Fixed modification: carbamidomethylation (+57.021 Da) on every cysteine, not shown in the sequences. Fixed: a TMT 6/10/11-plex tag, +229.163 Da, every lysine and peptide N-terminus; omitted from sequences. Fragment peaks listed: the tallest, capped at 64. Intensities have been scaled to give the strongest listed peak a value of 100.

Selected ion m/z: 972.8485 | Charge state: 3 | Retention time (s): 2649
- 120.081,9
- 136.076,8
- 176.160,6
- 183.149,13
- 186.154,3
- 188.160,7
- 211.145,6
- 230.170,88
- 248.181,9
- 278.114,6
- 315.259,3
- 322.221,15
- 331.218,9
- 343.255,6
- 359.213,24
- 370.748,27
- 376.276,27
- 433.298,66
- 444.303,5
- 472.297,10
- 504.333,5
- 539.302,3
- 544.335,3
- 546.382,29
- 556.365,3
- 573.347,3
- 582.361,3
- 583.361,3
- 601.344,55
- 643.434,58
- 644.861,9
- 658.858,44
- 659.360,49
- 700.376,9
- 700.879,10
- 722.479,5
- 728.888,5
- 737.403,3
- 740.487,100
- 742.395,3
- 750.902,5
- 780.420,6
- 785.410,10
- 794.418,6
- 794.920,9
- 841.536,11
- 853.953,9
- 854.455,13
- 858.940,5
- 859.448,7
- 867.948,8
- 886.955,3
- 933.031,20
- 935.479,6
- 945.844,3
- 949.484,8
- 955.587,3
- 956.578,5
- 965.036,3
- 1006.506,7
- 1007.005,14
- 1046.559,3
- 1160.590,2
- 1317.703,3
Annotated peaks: y1 (376.276); y2 (433.298); y3 (546.382); y4 (643.434); y4++ (322.221); y5 (740.487); y5++ (370.748); y6 (841.536); b1 (359.213); b2 (472.297); b3 (601.344); b7++ (658.858); a1 (331.218); a2 (444.303); a3 (573.347); int(PL-CO) (183.149); int(PL) (211.145); int(YN) (278.114); F immonium (120.081); Y immonium (136.076); tag ion (230.170); b7++ M+1 (659.360)
Sequence: EIEKQDDM(+15.99)TSFYNTPPLGK
Confidence: secure
Mods: oxidation on M8
Elemental formula: C121[13C]12H209N26[15N]3O41S
Share of listed intensity explained: 72%
Cleavages seen: 10 of 18
Taxon: Mus musculus
Precursor neutral mass: 2915.524 Da

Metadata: Origin (species): Mus musculus. Conditions of this sample: strain: C57BL/6 background; material: tibialis anterior muscle; health: mixed: healthy and Duchenne muscular dystrophy models; time: 80 weeks of age; multiplexed genotypes: wild type, mdx, mdx52 (3 mice each); fraction: IEF fraction 33. For digestion, trypsin was used. Instrument: Q Exactive, HCD.